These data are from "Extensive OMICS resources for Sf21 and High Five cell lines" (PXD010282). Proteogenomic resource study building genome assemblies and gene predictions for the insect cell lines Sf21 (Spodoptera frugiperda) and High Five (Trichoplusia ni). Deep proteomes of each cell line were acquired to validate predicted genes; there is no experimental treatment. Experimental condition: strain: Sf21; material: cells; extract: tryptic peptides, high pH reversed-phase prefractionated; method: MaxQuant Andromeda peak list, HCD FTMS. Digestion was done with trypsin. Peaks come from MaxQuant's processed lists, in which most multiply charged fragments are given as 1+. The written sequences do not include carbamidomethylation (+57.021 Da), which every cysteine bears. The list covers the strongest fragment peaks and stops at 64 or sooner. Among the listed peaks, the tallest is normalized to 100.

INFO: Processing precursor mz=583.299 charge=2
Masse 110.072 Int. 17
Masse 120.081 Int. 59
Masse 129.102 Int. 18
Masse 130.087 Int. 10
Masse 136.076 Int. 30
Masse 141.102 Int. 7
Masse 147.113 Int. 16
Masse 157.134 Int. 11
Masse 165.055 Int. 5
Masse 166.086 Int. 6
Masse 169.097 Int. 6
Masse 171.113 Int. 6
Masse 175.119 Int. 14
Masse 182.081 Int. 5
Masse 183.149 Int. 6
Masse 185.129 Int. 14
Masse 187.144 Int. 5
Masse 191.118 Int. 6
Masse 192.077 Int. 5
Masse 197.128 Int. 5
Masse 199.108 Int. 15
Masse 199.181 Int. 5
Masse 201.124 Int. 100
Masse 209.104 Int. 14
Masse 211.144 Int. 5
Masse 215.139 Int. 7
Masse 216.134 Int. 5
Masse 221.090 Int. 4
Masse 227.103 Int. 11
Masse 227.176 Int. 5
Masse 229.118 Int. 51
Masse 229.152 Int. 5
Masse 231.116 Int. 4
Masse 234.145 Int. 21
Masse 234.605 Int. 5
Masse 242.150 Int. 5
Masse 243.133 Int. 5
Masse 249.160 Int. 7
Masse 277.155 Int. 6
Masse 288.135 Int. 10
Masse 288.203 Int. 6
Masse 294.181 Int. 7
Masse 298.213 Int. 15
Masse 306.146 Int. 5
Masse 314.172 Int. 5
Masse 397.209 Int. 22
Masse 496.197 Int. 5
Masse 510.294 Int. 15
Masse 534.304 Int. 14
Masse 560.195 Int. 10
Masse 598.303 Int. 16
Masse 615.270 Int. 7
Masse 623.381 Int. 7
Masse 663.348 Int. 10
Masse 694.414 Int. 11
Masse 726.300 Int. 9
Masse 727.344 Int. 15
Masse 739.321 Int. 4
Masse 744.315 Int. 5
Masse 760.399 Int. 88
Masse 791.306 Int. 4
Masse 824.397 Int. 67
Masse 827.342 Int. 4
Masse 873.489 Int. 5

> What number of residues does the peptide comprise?
It contains 9 residues.

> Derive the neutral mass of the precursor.
Computed: 1164.583 Da. Method: (m/z − 1.00728) × 2.

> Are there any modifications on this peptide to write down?
Yes. To be listed: oxidation on M7.

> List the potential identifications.
DILPEYM[+15.9949]IR (prob. 90%); DILPEYM[+15.9949]LR (prob. 5%)
Mass alone cannot separate the I and L versions.

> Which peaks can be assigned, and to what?
| m/z | ion |
|---|---|
| 201.124 | a(2) |
| 760.399 | y(6)-CH4SO |
| 824.397 | y(6) |
| 229.118 | b(2) |
| 136.076 | imm Y |
| 598.303 | y(4) |
| 727.344 | y(5) |
| 175.119 | y(1) |
| 534.304 | y(4)-CH4SO |
| 663.348 | y(5)-CH4SO |
| 288.203 | y(2) |
| 873.489 | y(7)-CH4SO |

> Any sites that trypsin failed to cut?
Count: 0.

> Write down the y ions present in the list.
y1, y2, y4, y5 and y6.

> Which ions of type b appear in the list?
b2.